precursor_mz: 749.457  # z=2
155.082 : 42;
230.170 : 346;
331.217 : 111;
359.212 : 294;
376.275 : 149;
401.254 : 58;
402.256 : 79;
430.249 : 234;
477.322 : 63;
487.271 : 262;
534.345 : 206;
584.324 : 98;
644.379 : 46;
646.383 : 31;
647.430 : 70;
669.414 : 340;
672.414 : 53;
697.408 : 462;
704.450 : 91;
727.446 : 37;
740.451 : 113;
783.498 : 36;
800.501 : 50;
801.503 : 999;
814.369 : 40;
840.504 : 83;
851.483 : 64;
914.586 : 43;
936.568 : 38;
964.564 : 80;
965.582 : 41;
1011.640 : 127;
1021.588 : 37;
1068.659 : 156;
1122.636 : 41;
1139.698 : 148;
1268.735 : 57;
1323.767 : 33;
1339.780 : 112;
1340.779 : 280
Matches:
1. [TMT6plex]-EAGPLPGLGTK[TMT6plex], probability 0.99
Mods: a TMT 6/10/11-plex tag on the N-terminus and a TMT 6/10/11-plex tag on K11
Molecular formula: C62[13C]8H118N14[15N]2O19
Matched intensity: 85%
Backbone bonds with an ion: 10 of 10
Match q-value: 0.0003
Peak identities: 155.082 is internal GP, 230.170 is tag ion, 331.217 is a1, 359.212 is b1, 376.275 is y1, 401.254 is y6²⁺, 402.256 is a2, 430.249 is b2, 477.322 is y2, 487.271 is b3, 534.345 is y3, 584.324 is b4, 647.430 is y4, 669.414 is a5, 697.408 is b5, 704.450 is y5, 740.451 is precursor-H2O²⁺, 783.498 is y6-H2O, 801.503 is y6, 851.483 is b7, 914.586 is y7, 936.568 is a8, 964.564 is b8, 1011.640 is y8, 1021.588 is b9, 1068.659 is y9, 1122.636 is b10, 1139.698 is y10

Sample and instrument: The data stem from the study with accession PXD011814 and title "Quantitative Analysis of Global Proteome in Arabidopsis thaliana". This sample is of Arabidopsis thaliana origin. Conditions of this sample: material: seedling. The peptides come from proteins digested with trypsin. Data were collected with HCD fragmentation on Q Exactive.